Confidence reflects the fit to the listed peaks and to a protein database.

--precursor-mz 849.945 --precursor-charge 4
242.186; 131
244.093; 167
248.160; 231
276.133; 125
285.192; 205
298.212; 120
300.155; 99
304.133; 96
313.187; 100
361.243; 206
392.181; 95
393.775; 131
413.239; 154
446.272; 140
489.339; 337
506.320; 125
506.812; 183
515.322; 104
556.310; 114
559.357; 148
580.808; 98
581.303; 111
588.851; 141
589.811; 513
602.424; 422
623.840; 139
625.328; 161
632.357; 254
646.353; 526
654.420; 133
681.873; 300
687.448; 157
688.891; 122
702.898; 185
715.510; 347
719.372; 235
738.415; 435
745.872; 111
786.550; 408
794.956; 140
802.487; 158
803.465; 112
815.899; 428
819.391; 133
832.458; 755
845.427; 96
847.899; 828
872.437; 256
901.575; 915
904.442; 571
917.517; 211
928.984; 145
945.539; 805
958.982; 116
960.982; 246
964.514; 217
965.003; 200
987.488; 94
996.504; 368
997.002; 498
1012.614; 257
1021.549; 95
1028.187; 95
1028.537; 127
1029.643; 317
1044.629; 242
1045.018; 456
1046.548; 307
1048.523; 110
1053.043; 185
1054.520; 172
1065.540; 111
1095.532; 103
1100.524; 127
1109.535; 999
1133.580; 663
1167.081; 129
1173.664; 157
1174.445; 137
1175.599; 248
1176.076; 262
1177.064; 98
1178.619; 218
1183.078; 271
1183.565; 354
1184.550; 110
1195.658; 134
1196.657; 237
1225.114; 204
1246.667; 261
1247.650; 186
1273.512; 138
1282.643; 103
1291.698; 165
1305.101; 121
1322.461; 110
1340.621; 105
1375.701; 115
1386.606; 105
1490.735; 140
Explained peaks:
  446.27 y4
  559.36 y5
  687.45 y6
  802.49 y7
  1046.55 y9
  1133.58 y10
  1246.67 y11
  623.84 y11^2
  1375.70 y12
  1490.74 y13
  745.87 y13^2
  819.39 y14^2
  847.90 y15^2
  904.44 y16^2
  960.98 y17^2
  996.50 y18^2
  1053.04 y19^2
  1178.62 b10
  589.81 b10^2
  1291.70 b11
  646.35 b11^2
  702.90 b12^2
  738.42 b13^2
  794.96 b14^2
  1028.54 y9-H2O
  815.90 y15-CH4SO^2
  872.44 y16-CH4SO^2
  928.98 y17-CH4SO^2
  987.49 y18-H2O^2
  580.81 b10-H2O^2
  581.30 b10-NH3^2
  298.21 internal IIA
  413.24 internal DIIA
  997.00 y18^2 isotope
Shortlist:
1. ILQDHKSLQDIIAILGM[Oxidation]DELSEDDKLTVAR selected as M+1 - almost certain, 99%
PTMs: oxidation on M17
Elemental formula: C146H247N39O51S
Bond coverage: 16 of 29
Precursor neutral mass: 3395.751 Da (M+1 peak)
Residues the ladder does not order: I1-D10, E22-D23, T27-R30

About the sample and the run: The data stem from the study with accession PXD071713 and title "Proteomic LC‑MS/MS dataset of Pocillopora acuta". organism=Pocillopora acuta. Recorded for this sample: material: whole larvae (pool of 10); time: planula larva. The proteins underwent trypsin digestion. Mass spectrometer: Q Exactive HF. Fragmentation method: HCD.